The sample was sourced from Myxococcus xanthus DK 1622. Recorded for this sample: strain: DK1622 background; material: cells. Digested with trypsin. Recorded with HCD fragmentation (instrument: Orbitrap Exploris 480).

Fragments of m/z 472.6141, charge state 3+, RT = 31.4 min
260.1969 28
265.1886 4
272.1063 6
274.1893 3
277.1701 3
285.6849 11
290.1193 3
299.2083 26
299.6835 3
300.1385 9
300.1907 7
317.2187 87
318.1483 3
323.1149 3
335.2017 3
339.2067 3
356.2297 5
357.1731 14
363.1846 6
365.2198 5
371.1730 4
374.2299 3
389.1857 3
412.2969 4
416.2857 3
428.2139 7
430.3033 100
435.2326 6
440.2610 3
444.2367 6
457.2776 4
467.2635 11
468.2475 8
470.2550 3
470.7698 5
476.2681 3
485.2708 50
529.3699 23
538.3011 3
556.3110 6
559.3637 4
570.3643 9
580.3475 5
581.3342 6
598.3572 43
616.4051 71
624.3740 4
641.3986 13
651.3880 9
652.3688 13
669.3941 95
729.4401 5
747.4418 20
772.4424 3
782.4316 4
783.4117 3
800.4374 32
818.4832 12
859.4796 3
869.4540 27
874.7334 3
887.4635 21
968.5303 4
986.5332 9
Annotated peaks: 260.1969 is y2 +KI; 317.2187 is y3 +G; 430.3033 is y4 +I; 529.3699 is y5 +V; 265.1886 is y5++; 616.4051 is y6 +S; 747.4418 is y7 +M; 374.2299 is y7++; 818.4832 is y8 +A; 356.2297 is b3 +KLN; 485.2708 is b4 +E; 598.3572 is b5 +I; 299.6835 is b5++; 669.3941 is b6 +A; 335.2017 is b6++; 800.4374 is b7 +M; 887.4635 is b8 +S; 444.2367 is b8++; 986.5332 is b9 +V; 299.2083 is y3-H2O; 300.1907 is y3-NH3; 729.4401 is y7-H2O; 365.2198 is y7-H2O++; 457.2776 is y9-H2O++; 339.2067 is b3-NH3; 467.2635 is b4-H2O; 468.2475 is b4-NH3; 580.3475 is b5-H2O; 581.3342 is b5-NH3; 651.3880 is b6-H2O; 652.3688 is b6-NH3; 782.4316 is b7-H2O; 783.4117 is b7-NH3; 869.4540 is b8-H2O; 435.2326 is b8-H2O++; 968.5303 is b9-H2O; 570.3643 is a5; 641.3986 is a6; 772.4424 is a7; 272.1063 is internal-AMS-H2O; 290.1193 is internal-AMS; 300.1385 is internal-MSV-H2O; 318.1483 is internal-MSV; 389.1857 is internal-AMSV; 428.2139 is internal-NEIA
Match: KLNEIAMSVIGKI
Confidence in the match: very high, 99%
Mods: none; Formula: C63H114N16O18S; Error: -0.9 ppm; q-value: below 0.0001; Protein match: Uncharacterized protein (MXAN_2457, Q1D9J3); Neutral mass: 1414.820 Da; Residues whose order the peaks leave open: K1-N3, K12-I13